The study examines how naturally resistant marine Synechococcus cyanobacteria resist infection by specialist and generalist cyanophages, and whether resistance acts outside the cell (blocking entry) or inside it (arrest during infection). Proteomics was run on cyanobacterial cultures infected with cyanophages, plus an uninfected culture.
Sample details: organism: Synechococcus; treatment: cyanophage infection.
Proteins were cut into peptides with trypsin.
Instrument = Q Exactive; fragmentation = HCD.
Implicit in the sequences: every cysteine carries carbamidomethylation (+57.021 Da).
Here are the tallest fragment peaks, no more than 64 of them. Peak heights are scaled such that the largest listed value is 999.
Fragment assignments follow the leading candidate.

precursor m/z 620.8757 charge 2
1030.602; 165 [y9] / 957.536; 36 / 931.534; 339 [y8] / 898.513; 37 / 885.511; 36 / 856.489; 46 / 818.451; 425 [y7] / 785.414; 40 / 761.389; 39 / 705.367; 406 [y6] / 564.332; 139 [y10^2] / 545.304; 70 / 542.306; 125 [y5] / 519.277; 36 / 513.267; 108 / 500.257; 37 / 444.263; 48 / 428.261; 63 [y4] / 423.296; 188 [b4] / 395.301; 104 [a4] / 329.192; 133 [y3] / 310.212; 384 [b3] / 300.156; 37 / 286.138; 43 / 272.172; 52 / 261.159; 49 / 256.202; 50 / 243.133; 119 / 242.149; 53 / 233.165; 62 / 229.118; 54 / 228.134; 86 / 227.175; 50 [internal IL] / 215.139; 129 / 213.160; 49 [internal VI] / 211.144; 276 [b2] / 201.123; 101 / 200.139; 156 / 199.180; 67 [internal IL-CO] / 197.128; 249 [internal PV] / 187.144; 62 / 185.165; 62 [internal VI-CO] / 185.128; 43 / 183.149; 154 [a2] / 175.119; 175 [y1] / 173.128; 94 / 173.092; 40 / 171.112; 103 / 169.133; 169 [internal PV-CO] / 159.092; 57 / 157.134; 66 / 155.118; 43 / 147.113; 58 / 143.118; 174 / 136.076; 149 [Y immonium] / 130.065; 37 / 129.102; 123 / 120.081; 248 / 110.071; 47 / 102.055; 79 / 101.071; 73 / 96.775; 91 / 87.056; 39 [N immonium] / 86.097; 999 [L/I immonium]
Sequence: LPVILYNVPGR
Est. probability: 0.99
Formula: C59H97N15O14
Explained intensity: 62%
Bonds covered: 9 of 10
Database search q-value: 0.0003
Precursor neutral mass: 1239.737 Da
Termini: one end was not made by the enzyme
Residues the ladder does not order: P9-G10